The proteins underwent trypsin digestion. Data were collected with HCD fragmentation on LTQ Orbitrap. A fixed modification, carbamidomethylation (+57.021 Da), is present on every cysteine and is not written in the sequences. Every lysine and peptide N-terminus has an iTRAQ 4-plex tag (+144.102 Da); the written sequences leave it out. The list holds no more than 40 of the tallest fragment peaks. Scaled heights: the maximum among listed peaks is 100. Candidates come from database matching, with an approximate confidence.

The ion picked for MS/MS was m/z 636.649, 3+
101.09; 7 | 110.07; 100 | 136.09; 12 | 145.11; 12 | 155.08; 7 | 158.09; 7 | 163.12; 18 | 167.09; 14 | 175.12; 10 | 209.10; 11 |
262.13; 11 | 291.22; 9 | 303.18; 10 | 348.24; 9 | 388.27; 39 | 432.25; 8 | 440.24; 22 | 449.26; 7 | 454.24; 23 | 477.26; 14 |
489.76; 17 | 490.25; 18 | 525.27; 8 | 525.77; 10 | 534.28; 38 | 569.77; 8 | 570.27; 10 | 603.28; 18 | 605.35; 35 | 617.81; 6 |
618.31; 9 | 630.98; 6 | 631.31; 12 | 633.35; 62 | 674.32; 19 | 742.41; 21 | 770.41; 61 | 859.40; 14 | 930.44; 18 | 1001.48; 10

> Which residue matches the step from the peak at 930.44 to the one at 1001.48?
The peaks are 71.04 apart, matching alanine (A) with residue mass 71.04.

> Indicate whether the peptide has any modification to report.
None to report.

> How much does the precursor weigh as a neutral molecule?
1906.925 Da, obtained as 3 × (m/z − 1.00728).

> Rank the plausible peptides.
FGQGVHHAAGQAGNEAGR
Est. probability: 0.99

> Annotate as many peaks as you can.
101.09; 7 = ? | 110.07; 100 = imm H | 136.09; 12 = ? | 145.11; 12 = whole tag | 155.08; 7 = ? | 158.09; 7 = y1-17 | 163.12; 18 = ? | 167.09; 14 = ? | 175.12; 10 = y1 | 209.10; 11 = int HA |
262.13; 11 = ? | 291.22; 9 = ? | 303.18; 10 = y3 | 348.24; 9 = ? | 388.27; 39 = ? | 432.25; 8 = ? | 440.24; 22 = ? | 449.26; 7 = a3 | 454.24; 23 = b7(2+) | 477.26; 14 = b3 |
489.76; 17 = b8(2+) | 490.25; 18 = b8(2+) isotope | 525.27; 8 = b9(2+) | 525.77; 10 = b9(2+) isotope | 534.28; 38 = b4 | 569.77; 8 = y12(2+) | 570.27; 10 = y12(2+) isotope | 603.28; 18 = y6 | 605.35; 35 = a5 | 617.81; 6 = b11(2+) |
618.31; 9 = b11(2+) isotope | 630.98; 6 = prec-17(3+) | 631.31; 12 = ? | 633.35; 62 = b5 | 674.32; 19 = y7 | 742.41; 21 = a6 | 770.41; 61 = b6 | 859.40; 14 = y9 | 930.44; 18 = y10 | 1001.48; 10 = y11